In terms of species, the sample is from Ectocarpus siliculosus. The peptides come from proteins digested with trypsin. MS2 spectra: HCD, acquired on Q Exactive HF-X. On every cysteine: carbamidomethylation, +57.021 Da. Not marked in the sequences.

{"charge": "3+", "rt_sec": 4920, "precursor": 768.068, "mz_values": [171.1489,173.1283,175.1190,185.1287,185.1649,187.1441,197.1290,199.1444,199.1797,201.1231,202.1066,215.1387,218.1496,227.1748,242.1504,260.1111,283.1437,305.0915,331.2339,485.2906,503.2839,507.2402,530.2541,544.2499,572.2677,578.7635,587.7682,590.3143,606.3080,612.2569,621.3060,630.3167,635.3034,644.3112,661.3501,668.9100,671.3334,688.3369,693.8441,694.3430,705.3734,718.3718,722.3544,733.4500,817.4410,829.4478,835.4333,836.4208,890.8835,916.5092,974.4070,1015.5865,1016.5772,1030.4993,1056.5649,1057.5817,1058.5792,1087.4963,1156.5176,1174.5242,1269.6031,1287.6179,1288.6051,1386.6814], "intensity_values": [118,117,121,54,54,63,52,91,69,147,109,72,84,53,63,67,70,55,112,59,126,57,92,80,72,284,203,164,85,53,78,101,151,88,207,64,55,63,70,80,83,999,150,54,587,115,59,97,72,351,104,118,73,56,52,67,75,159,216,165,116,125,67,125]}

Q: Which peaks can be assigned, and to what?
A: 218.1496: y2 +AK, 331.2339: y3 +L, 503.2839: y5 +GD, 590.3143: y6 +S, 661.3501: y7 +A, 718.3718: y8 +G, 817.4410: y9 +V, 916.5092: y10 +V, 305.0915: b3 +SGC, 974.4070: b9, 1087.4963: b10 +L, 544.2499: b10++, 1174.5242: b11 +S, 587.7682: b11++, 1287.6179: b12 +I, 644.3112: b12++, 1386.6814: b13 +V, 693.8441: b13++, 201.1231: y2-NH3, 1156.5176: b11-H2O, 578.7635: b11-H2O++, 1269.6031: b12-H2O, 635.3034: b12-H2O++, 171.1489: int VV-CO, 185.1287: int AL, 199.1444: int VV, 242.1504: int LQ, 694.3430: b13++ isotope

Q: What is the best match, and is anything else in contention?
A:
- SGCGYLQHALSIVVVGASGDLAK: 0.99

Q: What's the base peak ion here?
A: m/z 718.3718, ion y8, the last 8 residues (GASGDLAK), charge 1+.

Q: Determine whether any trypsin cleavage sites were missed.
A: It has none.